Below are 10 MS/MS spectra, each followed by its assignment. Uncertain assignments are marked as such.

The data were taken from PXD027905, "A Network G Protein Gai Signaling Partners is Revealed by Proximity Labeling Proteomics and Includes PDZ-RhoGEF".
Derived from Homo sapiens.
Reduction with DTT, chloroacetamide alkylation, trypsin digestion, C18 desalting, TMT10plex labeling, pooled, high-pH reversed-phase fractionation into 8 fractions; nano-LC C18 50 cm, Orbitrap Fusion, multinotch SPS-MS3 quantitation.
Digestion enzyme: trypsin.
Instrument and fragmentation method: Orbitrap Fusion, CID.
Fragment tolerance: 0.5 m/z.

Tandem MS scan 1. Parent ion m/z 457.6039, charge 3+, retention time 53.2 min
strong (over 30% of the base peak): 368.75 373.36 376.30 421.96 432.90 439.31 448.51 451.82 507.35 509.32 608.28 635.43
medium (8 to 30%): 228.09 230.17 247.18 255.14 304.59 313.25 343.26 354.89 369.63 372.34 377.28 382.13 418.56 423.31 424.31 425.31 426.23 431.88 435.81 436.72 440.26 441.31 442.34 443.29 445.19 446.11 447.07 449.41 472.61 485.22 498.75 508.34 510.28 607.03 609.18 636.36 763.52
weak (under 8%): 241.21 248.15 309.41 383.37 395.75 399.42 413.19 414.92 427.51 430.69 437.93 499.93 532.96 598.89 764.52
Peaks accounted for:
| m/z | ion |
|---|---|
| 376.30 | y1 +K[+229.1629] |
| 507.35 | y2 +M |
| 635.43 | y3 +Q |
| 763.52 | y4 +Q |
| 431.88 | y5(2+) +V |
| 372.34 | b2 +[+229.1629]-AA |
| 509.32 | b3 +H |
| 255.14 | b3(2+) |
| 608.28 | b4 +V |
| 368.75 | b5(2+) +Q |
| 432.90 | b6(2+) +Q |
| 498.75 | b7(2+) +M |
| 451.82 | parent-18(3+) |
| 377.28 | y1 iso1 |
| 508.34 | y2 iso1 |
| 510.28 | b3 iso1 |
| 609.18 | b4 iso1 |
| 636.36 | y3 iso1 |
| 764.52 | y4 iso1 |
Possible peptides:
#1 [+229.1629]-AAHVQQMK[+229.1629] | 0.99
Theoretical neutral mass: 1369.7906 Da; Protein match: Protein unc-13 homolog B (UNC13B, O14795); Taxon: Homo sapiens

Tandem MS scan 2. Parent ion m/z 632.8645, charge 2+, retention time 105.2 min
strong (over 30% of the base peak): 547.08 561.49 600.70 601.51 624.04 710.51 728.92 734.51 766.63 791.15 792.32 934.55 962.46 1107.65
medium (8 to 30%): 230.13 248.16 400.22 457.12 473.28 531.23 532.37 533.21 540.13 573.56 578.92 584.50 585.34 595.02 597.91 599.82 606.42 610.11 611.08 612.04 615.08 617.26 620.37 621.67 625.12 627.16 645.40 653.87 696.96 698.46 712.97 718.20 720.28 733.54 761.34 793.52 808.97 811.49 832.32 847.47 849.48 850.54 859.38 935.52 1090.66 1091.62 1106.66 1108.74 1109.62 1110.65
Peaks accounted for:
| m/z | ion |
|---|---|
| 473.28 | y4 |
| 620.37 | y5 +F |
| 733.54 | y6 +I |
| 847.47 | y7 +N |
| 934.55 | y8 +S |
| 532.37 | b3 +[+229.1629]-TSN |
| 645.40 | b4 +I |
| 792.32 | b5 +F |
| 849.48 | b6 +G |
| 962.46 | b7 +L |
| 1090.66 | b8 +Q |
| 400.22 | b2-18 |
| 624.04 | parent-18(2+) |
| 793.52 | b5 iso1 |
| 850.54 | b6 iso1 |
| 935.52 | y8 iso1 |
| 1091.62 | b8 iso1 |
Possible peptides:
#1 [+229.1629]-TSNIFGLQR | 0.99
Theoretical neutral mass: 1263.7138 Da; Protein match: Histone lysine demethylase PHF8 (PHF8, Q9UPP1); Taxon: Homo sapiens

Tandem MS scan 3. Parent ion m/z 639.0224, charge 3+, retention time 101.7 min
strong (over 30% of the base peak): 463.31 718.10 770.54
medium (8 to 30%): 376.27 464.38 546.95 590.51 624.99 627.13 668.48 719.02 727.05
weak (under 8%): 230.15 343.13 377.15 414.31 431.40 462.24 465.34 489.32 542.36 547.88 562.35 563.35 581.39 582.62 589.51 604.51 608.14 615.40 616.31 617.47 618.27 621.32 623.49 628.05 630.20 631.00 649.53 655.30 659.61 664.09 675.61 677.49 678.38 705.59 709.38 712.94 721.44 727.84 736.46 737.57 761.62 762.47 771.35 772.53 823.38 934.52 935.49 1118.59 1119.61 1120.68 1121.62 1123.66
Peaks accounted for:
| m/z | ion |
|---|---|
| 376.27 | y1 +K[+229.1629] |
| 463.31 | y2 +S |
| 562.35 | y3 +V |
| 649.53 | y4 +S |
| 736.46 | y5 +S |
| 823.38 | y6 +S |
| 546.95 | b9(2+) |
| 590.51 | b10(2+) +S |
| 677.49 | b12(2+) +SS |
| 727.05 | b13(2+) +V |
| 770.54 | b14(2+) +S |
| 655.30 | b5-18 |
| 624.99 | b11-18(2+) |
| 668.48 | b12-18(2+) |
| 718.10 | b13-18(2+) |
| 489.32 | a3 |
| 377.15 | y1 iso1 |
| 464.38 | y2 iso1 |
| 563.35 | y3 iso1 |
| 737.57 | y5 iso1 |
Possible peptides:
#1 [+229.1629]-VTSVGTGNFSSSVSK[+229.1629] | 0.99
Theoretical neutral mass: 1914.0464 Da; Protein match: Ligand-dependent nuclear receptor-interacting factor 1 (LRIF1, Q5T3J3); Taxon: Homo sapiens

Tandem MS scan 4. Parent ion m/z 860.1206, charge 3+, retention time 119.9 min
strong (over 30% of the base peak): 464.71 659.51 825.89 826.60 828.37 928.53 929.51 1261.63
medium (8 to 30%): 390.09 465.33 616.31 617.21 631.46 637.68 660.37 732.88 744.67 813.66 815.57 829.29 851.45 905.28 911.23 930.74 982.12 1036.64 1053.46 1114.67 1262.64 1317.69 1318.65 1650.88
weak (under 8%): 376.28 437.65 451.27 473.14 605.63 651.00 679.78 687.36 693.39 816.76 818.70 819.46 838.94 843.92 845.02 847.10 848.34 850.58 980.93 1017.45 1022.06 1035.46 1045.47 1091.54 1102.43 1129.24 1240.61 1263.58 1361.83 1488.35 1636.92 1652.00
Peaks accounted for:
| m/z | ion |
|---|---|
| 376.28 | y1 +K[+229.1629] |
| 928.53 | y7 |
| 464.71 | y7(2+) |
| 1091.54 | y8 +Y |
| 1317.69 | y10 +PE |
| 659.51 | y10(2+) |
| 732.88 | y11(2+) +F |
| 982.12 | y16(2+) |
| 616.31 | b4 |
| 1114.67 | b9 |
| 1261.63 | b10 +F |
| 631.46 | b10(2+) |
| 679.78 | b11(2+) +P |
| 744.67 | b12(2+) +E |
| 1650.88 | b13 +Y |
| 825.89 | b13(2+) or y13(2+) |
| 617.21 | b4 iso1 |
| 1262.64 | b10 iso1 |
| 1318.65 | y10 iso1 |
| 1652.00 | b13 iso1 |
Possible peptides:
#1 [+229.1629]-TVSVPSEGQFPEYPPEGATK[+229.1629] | 0.90
Theoretical neutral mass: 2577.3368 Da; Protein match: Isoform 2 of Ras GTPase-activating protein nGAP (RASAL2, Q9UJF2-2); Taxon: Homo sapiens

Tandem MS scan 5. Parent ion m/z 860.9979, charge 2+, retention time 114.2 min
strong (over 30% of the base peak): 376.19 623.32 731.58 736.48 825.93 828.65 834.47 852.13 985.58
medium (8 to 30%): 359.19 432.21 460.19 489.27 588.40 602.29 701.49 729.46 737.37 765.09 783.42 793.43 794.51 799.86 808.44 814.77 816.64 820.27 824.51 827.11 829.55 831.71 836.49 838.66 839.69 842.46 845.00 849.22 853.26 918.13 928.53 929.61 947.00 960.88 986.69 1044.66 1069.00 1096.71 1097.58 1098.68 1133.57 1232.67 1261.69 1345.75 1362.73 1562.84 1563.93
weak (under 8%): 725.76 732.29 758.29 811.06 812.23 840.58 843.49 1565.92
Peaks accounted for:
| m/z | ion |
|---|---|
| 376.19 | y1 +K[+229.1629] |
| 489.27 | y2 +L |
| 588.40 | y3 +V |
| 928.53 | y6 +PNE |
| 985.58 | y7 +G |
| 1098.68 | y8 +L |
| 1261.69 | y9 +Y |
| 1362.73 | y10 +T |
| 359.19 | b1 +[+229.1629]-E |
| 460.19 | b2 +T |
| 623.32 | b3 +Y |
| 736.48 | b4 +L |
| 793.43 | b5 +G |
| 1133.57 | b8 +PNE |
| 1232.67 | b9 +V |
| 1345.75 | b10 +L |
| 432.21 | a2 |
| 852.13 | parent-18(2+) |
| 737.37 | b4 iso1 |
| 794.51 | b5 iso1 |
| 929.61 | y6 iso1 |
| 986.69 | y7 iso1 |
Possible peptides:
#1 [+229.1629]-ETYLGPNEVLK[+229.1629] | 0.99
Theoretical neutral mass: 1719.9813 Da; Protein match: Protein TASOR (TASOR, Q9UK61); Taxon: Homo sapiens

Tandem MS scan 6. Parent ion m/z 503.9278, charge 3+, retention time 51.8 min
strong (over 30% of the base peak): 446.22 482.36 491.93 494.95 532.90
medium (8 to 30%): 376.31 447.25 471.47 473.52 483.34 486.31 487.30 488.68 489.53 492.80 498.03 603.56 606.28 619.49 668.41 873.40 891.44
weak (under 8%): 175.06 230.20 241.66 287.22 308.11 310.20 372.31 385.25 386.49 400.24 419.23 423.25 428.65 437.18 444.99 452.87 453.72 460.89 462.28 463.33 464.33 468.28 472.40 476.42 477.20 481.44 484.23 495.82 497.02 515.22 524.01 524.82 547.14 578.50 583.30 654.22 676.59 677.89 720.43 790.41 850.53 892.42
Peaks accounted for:
| m/z | ion |
|---|---|
| 175.06 | y1 +R |
| 385.25 | y3 +PI |
| 482.36 | y4 +P |
| 619.49 | y5 +H |
| 310.20 | y5(2+) |
| 720.43 | y6 +T |
| 452.87 | y8(2+) +PS |
| 532.90 | y9(2+) +C[+57.0215] |
| 606.28 | b3 +[+229.1629]-TDC[+57.0215] |
| 790.41 | b5 +PS |
| 891.44 | b6 +T |
| 668.41 | b10(2+) |
| 873.40 | b6-18 |
| 446.22 | b2 or b6(2+) |
| 498.03 | parent-18(3+) |
| 483.34 | y4 iso1 |
| 892.42 | b6 iso1 |
Possible peptides:
#1 [+229.1629]-TDC[+57.0215]PSTHPPIR | 0.99
Theoretical neutral mass: 1508.7609 Da; Protein match: Nocturnin (NOCT, Q9UK39); Taxon: Homo sapiens

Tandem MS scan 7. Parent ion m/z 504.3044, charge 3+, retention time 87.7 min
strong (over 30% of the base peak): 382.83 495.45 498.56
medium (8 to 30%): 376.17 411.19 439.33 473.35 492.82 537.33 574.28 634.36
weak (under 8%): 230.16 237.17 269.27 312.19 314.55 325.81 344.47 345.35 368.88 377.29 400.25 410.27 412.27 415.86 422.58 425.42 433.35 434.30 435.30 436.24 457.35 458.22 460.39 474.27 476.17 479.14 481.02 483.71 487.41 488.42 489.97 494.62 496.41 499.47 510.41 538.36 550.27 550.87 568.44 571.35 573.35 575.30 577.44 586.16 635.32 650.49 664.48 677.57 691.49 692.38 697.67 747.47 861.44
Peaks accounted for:
| m/z | ion |
|---|---|
| 376.17 | y1 +K[+229.1629] |
| 634.36 | y3 +EE |
| 747.47 | y4 +L |
| 861.44 | y5 +N |
| 400.25 | b2 +[+229.1629]-AV |
| 537.33 | b3 +H |
| 650.49 | b4 +I |
| 382.83 | b5(2+) +N |
| 439.33 | b6(2+) +L |
| 498.56 | parent-18(3+) |
| 377.29 | y1 iso1 |
| 538.36 | b3 iso1 |
| 635.32 | y3 iso1 |
Possible peptides:
#1 [+229.1629]-AVHINLEEK[+229.1629] | 0.99
Theoretical neutral mass: 1509.8921 Da; Protein match: Pleckstrin homology domain-containing family N member 1 (PLEKHN1, Q494U1); Taxon: Homo sapiens

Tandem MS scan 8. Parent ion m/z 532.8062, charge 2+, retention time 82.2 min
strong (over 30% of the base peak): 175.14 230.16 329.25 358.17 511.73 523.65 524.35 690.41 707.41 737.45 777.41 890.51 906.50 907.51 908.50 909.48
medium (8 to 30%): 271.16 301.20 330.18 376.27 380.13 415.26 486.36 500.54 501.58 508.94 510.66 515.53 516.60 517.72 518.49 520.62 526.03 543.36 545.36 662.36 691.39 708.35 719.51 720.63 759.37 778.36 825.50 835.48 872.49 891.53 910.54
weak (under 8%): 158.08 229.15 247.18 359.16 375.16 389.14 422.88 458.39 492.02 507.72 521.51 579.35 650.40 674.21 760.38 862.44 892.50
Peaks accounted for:
| m/z | ion |
|---|---|
| 175.14 | y1 +R |
| 375.16 | y3 +SL |
| 579.35 | y5 +GF |
| 650.40 | y6 +A |
| 707.41 | y7 +G |
| 358.17 | b1 +[+229.1629]-Q |
| 415.26 | b2 +G |
| 486.36 | b3 +A |
| 543.36 | b4 +G |
| 690.41 | b5 +F |
| 777.41 | b6 +S |
| 890.51 | b7 +L |
| 158.08 | y1-17 |
| 271.16 | y2-17 |
| 759.37 | b6-18 |
| 872.49 | b7-18 |
| 458.39 | a3 |
| 662.36 | a5 |
| 862.44 | a7 |
| 523.65 | parent-18(2+) |
| 359.16 | b1 iso1 |
| 691.39 | b5 iso1 |
| 708.35 | y7 iso1 |
| 778.36 | b6 iso1 |
| 891.53 | b7 iso1 |
Possible peptides:
#1 [+229.1629]-QGAGFSLR | 0.99
Theoretical neutral mass: 1063.5977 Da; Protein match: Neuropilin-2 (NRP2, O60462); Taxon: Homo sapiens

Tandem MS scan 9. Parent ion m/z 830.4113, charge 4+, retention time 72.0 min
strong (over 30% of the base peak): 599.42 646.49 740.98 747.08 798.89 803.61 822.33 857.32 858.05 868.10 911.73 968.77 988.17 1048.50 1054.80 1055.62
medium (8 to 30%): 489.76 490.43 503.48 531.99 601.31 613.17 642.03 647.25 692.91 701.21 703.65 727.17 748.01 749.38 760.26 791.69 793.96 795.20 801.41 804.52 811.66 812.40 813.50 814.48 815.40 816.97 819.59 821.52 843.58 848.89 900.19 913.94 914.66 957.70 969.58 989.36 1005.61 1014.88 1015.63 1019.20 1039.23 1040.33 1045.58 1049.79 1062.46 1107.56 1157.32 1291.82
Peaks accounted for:
| m/z | ion |
|---|---|
| 1107.56 | y7 |
| 1291.82 | y9 +PS |
| 803.61 | y12(2+) +LSN |
| 868.10 | y13(2+) +E |
| 911.73 | y14(2+) +S |
| 968.77 | y15(2+) +N |
| 1019.20 | y16(2+) +T |
| 503.48 | b7(2+) |
| 1062.46 | b8 +G |
| 531.99 | b8(2+) |
| 642.03 | b10(2+) +YG |
| 749.38 | b12(2+) +TN |
| 857.32 | b14(2+) +SE |
| 913.94 | b15(2+) +L |
| 957.70 | b16(2+) +S |
| 1014.88 | b17(2+) +N |
| 1045.58 | b8-17 |
| 646.49 | y9(2+) or y15(3+) |
| 1005.61 | b7 or b17-18(2+) |
Possible peptides:
#1 [+229.1629]-RGPNYTSGYGTNSELSNPSETESERK[+229.1629] | 0.99
Theoretical neutral mass: 3317.6166 Da; Protein match: RNA-binding protein FXR1 (FXR1, P51114); Taxon: Homo sapiens

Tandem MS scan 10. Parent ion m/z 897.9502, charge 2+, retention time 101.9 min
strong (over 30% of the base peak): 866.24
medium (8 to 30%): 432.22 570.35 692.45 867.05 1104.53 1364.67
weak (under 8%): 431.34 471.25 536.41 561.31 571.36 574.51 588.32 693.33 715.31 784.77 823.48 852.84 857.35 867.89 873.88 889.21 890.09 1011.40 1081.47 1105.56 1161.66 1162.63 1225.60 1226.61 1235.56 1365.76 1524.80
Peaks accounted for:
| m/z | ion |
|---|---|
| 471.25 | y4 |
| 570.35 | y5 +V |
| 1225.60 | b9 |
| 889.21 | parent-18(2+) |
| 571.36 | y5 iso1 |
| 1226.61 | b9 iso1 |
Possible peptides:
#1 [+229.1629]-MSLSSM[+15.9949]EVDVQAPR | 0.75
#2 [+229.1629]-M[+15.9949]SLSSMEVDVQAPR | 0.10
Protein match: Protein AHNAK2 (AHNAK2, Q8IVF2); Taxon: Homo sapiens